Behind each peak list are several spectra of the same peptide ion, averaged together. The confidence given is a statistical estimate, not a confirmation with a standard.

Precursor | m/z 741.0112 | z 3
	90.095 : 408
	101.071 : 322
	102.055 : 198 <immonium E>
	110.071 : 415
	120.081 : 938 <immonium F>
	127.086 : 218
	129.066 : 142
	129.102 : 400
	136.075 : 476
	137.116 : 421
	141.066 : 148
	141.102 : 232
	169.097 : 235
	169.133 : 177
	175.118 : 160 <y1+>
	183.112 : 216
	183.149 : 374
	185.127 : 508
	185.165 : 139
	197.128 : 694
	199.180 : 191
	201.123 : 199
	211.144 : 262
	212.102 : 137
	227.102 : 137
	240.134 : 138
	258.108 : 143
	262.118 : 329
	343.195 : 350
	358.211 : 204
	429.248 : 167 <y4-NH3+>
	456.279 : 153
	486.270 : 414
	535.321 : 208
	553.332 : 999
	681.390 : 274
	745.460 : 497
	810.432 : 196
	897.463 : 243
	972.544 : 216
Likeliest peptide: FDGNAC[Carbamidomethyl]VLLN[Deamidated]NNSEQ[Deamidated]PIGTR (confidence 0.05) / FDGN[Deamidated]AC[Carbamidomethyl]VLLNNNSEQ[Deamidated]PIGTR (confidence 0.05) / FDGN[Deamidated]AC[Carbamidomethyl]VLLN[Deamidated]NNSEQPIGTR (confidence 0.05) / FDGNAC[Carbamidomethyl]VLLNN[Deamidated]NSEQ[Deamidated]PIGTR (confidence 0.05) / other (confidence 0.80)
The fragments leave the site open.

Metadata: Sample from Escherichia coli. Method used for fragmentation: HCD.